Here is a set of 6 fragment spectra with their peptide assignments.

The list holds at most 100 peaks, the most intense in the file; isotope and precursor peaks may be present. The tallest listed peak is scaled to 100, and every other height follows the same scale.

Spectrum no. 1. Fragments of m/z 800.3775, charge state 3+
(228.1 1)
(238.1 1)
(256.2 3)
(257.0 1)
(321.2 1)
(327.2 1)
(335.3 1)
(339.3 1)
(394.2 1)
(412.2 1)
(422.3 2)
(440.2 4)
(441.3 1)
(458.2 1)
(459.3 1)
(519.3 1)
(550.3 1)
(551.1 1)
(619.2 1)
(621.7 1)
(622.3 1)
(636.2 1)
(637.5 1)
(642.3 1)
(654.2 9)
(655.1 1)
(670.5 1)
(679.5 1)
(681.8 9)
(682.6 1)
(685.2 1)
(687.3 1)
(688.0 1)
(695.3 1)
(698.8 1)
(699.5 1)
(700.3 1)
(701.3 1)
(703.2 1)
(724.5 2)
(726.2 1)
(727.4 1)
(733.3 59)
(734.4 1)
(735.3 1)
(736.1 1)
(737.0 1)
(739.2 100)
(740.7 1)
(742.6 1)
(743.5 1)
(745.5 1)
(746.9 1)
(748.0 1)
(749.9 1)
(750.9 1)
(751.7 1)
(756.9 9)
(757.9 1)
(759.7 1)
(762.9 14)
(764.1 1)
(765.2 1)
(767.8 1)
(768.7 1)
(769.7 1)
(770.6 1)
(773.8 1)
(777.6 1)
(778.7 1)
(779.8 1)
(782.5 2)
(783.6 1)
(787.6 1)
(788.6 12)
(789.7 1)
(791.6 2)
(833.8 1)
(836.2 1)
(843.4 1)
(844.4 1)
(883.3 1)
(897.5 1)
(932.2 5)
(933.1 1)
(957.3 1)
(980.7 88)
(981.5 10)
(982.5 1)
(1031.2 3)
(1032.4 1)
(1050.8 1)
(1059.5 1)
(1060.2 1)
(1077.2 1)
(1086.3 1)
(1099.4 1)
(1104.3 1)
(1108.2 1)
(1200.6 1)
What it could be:
* (ac)-AAPGTPPPLAPETAGADSGGGSGEHR (good, 90%)
Marked peaks: 932.2 = y20(2+), 980.7 = y21(2+), 654.2 = y21(3+), 1031.2 = y22(2+), 739.2 = y24(3+), 762.9 = y25(3+), 440.2 = b5, 681.8 = y22-H2O(3+), 733.3 = y24-H2O(3+), 756.9 = y25-H2O(3+)

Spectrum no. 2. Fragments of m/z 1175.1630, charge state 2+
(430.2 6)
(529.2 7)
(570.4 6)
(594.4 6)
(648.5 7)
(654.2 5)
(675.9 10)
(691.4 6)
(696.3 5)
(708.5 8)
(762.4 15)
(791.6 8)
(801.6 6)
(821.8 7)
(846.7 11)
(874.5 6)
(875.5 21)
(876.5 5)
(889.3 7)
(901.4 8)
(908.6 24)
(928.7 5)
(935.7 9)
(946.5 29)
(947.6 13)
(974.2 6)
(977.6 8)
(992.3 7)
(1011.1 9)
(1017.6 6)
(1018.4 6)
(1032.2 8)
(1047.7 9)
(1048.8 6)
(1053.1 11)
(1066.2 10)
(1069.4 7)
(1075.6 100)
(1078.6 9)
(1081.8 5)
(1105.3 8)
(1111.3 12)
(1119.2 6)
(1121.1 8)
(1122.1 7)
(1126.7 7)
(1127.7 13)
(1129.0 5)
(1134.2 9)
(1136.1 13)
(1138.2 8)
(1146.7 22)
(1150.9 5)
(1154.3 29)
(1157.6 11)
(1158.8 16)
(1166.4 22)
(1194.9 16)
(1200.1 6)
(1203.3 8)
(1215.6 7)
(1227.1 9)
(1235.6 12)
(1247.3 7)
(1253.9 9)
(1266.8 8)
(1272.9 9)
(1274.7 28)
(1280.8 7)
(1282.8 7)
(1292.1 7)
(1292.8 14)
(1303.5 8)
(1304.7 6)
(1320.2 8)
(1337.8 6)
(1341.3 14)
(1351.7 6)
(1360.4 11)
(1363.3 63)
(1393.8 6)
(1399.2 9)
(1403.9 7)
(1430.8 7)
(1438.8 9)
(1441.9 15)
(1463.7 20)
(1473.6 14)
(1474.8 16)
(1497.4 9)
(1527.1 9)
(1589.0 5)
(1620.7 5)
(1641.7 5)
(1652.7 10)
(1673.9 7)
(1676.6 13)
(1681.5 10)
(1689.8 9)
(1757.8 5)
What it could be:
* (tmt)-SLMSGGLAEVPGLSINFAK(tmt) (firm, 99%)
Marked peaks: 594.4 = y3, 708.5 = y4, 908.6 = y6, 1078.6 = y8, 1274.7 = y10, 1403.9 = y11, 1474.8 = y12, 648.5 = b4, 762.4 = b6, 875.5 = b7, 946.5 = b8, 1075.6 = b9, 1441.9 = b13, 1641.7 = b15, 691.4 = y4-NH3, 928.7 = b8-H2O, 1157.6 = y9-H2O or b10-NH3, 1166.4 = prec-H2O(2+), 876.5 = b7 M+1, 947.6 = b8 M+1

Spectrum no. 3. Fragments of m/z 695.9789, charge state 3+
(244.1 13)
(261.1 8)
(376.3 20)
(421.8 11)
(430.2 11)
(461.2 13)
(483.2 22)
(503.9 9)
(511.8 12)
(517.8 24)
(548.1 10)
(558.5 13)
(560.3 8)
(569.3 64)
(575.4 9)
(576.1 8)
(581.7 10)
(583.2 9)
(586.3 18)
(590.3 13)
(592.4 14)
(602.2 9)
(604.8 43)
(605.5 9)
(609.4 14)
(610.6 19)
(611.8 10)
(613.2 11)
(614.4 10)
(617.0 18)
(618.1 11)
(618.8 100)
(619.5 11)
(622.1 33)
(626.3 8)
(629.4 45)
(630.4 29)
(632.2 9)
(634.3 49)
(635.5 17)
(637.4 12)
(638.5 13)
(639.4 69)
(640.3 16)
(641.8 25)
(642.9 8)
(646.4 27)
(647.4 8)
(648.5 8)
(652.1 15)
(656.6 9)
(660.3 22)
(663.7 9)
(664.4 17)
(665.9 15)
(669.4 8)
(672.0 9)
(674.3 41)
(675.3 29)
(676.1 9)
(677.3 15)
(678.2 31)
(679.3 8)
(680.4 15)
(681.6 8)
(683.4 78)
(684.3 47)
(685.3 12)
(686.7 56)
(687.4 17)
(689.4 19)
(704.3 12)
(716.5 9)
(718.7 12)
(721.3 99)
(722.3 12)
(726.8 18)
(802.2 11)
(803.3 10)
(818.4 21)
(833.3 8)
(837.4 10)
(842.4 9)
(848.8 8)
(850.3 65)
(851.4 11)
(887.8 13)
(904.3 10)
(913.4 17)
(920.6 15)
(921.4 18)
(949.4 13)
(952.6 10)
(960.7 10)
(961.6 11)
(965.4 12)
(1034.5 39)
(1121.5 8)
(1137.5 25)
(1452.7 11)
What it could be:
* (tmt)-TVC(cam)VEM(ox)GDVESPFENQ (firm, 99%)
Marked peaks: 261.1 = y2, 634.3 = y5, 721.3 = y6, 850.3 = y7, 949.4 = y8, 1121.5 = y10, 430.2 = b2, 590.3 = b3, 689.4 = b4, 818.4 = b5, 965.4 = b6, 1137.5 = b8, 569.3 = b8(2+), 618.8 = b9(2+), 683.4 = b10(2+), 726.8 = b11(2+), 913.4 = b14(2+), 244.1 = y2-NH3, 704.3 = y6-NH3, 674.3 = b10-H2O(2+), 961.6 = b15-H2O(2+), 722.3 = y6 M+1, 851.4 = y7 M+1

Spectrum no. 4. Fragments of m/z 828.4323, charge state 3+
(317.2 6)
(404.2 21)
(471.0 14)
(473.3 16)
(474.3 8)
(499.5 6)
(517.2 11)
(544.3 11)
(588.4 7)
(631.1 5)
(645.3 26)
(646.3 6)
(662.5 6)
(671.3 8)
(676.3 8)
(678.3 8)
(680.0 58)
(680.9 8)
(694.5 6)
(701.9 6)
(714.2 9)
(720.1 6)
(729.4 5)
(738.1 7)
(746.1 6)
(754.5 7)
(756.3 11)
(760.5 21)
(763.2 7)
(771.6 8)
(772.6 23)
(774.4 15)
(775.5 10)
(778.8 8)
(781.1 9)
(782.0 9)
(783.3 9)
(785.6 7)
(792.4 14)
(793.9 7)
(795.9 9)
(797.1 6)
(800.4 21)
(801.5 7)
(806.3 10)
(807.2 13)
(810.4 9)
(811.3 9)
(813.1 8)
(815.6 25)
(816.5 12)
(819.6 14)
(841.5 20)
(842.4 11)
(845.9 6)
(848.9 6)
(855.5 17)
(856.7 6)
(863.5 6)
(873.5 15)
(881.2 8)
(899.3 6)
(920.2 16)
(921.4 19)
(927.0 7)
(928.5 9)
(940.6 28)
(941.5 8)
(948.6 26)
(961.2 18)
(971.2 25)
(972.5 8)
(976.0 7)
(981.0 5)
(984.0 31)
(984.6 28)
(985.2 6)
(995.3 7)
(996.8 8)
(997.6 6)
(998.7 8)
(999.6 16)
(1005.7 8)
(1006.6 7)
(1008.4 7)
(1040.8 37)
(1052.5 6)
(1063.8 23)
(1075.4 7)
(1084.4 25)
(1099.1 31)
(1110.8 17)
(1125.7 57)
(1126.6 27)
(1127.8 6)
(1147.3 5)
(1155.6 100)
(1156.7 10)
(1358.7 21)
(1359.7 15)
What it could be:
* (tmt)-TVYTFVGQPEC(cam)VVEGALSAAR (firm, 99%)
Marked peaks: 317.2 = y3, 404.2 = y4, 517.2 = y5, 588.4 = y6, 645.3 = y7, 774.4 = y8, 873.5 = y9, 972.5 = y10, 1358.7 = y13, 680.0 = y13(2+), 772.6 = y15(2+), 694.5 = b4, 841.5 = b5, 940.6 = b6, 1125.7 = b8, 920.2 = b14(2+), 948.6 = b15(2+), 984.0 = b16(2+), 1040.8 = b17(2+), 1084.4 = b18(2+), 813.1 = y16-H2O(2+), 1110.8 = b19-H2O(2+), 676.3 = b10(2+) or b4-H2O, 855.5 = b13(2+) or y9-H2O, 646.3 = y7 M+1, 842.4 = b5 M+1, 941.5 = b6 M+1, 1126.6 = b8 M+1, 1359.7 = y13 M+1

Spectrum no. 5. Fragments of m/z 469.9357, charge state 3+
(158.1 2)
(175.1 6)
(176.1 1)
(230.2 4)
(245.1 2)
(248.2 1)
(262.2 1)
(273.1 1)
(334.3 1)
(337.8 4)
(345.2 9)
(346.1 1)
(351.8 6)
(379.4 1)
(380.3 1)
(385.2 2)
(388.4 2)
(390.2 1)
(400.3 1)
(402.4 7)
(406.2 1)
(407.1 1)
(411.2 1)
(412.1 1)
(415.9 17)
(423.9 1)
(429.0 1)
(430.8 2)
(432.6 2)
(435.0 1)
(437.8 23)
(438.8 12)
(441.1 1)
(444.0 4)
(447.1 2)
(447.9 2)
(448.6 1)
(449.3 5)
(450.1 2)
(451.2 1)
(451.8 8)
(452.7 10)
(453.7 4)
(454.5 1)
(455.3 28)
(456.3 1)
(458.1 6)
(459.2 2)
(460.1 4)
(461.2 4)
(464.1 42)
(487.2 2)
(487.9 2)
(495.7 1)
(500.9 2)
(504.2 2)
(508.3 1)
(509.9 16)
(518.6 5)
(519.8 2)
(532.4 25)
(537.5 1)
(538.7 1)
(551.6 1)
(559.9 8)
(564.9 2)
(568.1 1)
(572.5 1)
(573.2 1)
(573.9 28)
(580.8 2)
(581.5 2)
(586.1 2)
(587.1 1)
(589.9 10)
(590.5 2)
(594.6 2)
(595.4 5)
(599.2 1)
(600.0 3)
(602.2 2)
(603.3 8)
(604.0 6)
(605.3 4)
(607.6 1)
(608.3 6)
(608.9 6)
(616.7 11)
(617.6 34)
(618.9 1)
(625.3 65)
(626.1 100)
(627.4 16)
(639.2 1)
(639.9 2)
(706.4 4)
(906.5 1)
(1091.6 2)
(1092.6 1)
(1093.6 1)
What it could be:
* (tmt)-DK(tmt)TTNQSR (firm, 99%)
Marked peaks: 175.1 = y1, 605.3 = y5, 706.4 = y6, 532.4 = y7(2+), 345.2 = b1, 351.8 = b2(2+), 402.4 = b3(2+), 452.7 = b4(2+), 509.9 = b5(2+), 573.9 = b6(2+), 617.6 = b7(2+), 158.1 = y1-NH3, 564.9 = b6-H2O(2+), 464.1 = prec-H2O(3+)

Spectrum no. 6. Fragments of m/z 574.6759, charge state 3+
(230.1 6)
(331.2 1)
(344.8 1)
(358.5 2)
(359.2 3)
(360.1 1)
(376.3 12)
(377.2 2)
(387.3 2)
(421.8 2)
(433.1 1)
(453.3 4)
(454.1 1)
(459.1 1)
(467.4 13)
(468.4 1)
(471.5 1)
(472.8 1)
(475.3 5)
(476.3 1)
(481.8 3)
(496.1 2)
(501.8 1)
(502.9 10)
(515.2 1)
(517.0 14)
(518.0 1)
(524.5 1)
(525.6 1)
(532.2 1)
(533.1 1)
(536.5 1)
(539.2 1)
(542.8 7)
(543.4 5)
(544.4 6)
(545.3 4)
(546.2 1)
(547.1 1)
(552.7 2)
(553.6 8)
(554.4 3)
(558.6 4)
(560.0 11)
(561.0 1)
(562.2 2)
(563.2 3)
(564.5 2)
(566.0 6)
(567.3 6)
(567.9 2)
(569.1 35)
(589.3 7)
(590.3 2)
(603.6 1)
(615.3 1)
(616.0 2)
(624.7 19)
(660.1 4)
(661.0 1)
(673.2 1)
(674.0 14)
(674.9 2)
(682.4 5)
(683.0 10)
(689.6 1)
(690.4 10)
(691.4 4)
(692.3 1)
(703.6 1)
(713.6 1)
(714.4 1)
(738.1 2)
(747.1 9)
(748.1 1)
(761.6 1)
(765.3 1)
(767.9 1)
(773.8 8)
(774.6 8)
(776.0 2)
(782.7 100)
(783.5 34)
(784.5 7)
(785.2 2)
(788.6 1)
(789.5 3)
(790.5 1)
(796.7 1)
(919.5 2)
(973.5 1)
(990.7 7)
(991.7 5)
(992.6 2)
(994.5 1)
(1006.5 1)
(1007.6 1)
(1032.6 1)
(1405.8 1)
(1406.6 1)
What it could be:
* (tmt)-EK(tmt)GC(cam)VTNVK(tmt) (firm, 99%)
Marked peaks: 376.3 = y1, 589.3 = y3, 690.4 = y4, 789.5 = y5, 682.4 = y8(2+), 773.8 = b3, 467.4 = b4(2+), 517.0 = b5(2+), 567.3 = b6(2+), 624.7 = b7(2+), 674.0 = b8(2+), 569.1 = prec-H2O(3+), 377.2 = y1 M+1, 590.3 = y3 M+1, 691.4 = y4 M+1, 790.5 = y5 M+1

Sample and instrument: The sample was taken from Rattus norvegicus. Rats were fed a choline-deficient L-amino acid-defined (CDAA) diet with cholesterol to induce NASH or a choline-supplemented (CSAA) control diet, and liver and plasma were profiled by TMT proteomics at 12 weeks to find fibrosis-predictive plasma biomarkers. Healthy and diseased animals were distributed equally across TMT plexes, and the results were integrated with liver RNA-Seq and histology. The sample: strain: Han Wistar (RjHan:WI); time: 12 weeks on diet; diet: CDAA and CSAA animals mixed in one TMT plex. Digestion enzyme: trypsin. Tandem mass spectra were obtained on Orbitrap Fusion Lumos by means of CID fragmentation. MS2 resolution: low (0.5 m/z tolerance).